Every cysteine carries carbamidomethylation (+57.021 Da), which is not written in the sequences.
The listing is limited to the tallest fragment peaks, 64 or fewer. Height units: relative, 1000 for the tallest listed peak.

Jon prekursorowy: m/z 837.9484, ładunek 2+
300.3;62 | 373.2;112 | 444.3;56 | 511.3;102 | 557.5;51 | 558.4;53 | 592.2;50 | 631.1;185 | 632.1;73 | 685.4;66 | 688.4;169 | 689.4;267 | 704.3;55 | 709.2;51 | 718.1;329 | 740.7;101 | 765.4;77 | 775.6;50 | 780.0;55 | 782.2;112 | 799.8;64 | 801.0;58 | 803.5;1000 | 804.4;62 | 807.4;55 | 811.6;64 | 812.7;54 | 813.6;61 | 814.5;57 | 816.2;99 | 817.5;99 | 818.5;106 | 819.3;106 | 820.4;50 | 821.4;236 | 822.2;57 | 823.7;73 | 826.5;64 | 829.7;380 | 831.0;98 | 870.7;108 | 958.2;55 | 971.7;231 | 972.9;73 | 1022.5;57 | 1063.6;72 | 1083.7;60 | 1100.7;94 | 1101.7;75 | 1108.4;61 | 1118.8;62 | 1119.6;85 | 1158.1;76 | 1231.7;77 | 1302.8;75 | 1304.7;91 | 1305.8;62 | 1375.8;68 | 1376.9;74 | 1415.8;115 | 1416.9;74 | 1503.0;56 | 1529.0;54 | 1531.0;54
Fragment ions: 971.7 y9 | 631.1 y11^2+ | 688.4 y12^2+ | 1415.8 b12 | 373.2 y3 | 870.7 y8 | 1100.7 y10 | 1231.7 b10 | 1302.8 b11 | 1416.9 b12 iso1 | 972.9 y9 iso1 | 1375.8 y12 | 685.4 y6 | 300.3 b2 | 813.6 y7 | 1083.7 y10-17 | 444.3 y4 | 704.3 b5 | 1529.0 b13 | 557.5 y5
Sequence: LWDCETGKQLALLK 0.99
Modified residues: only the fixed ones | Molecular formula: C75H123N19O22S | Calculated mass: 1673.8811 Da | Precursor mass error: +0.7 ppm | Bonds covered: 12 of 13 | Protein: Eukaryotic translation initiation factor 3 subunit I (Eif3i, Q9QZD9) | Species: Mus musculus | Precursor neutral mass: 1673.882 Da

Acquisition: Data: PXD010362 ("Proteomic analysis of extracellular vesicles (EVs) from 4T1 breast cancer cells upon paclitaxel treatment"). The sample analysed here came from Mus musculus. Recorded for this sample: strain: 4T1; material: extracellular vesicles; treatment: paclitaxel; time: 72 h; medium: EV-depleted medium with 5% FBS. Mass spectrometer used: LTQ Orbitrap Elite. Low-resolution MS/MS; allow 0.5 m/z on fragment masses.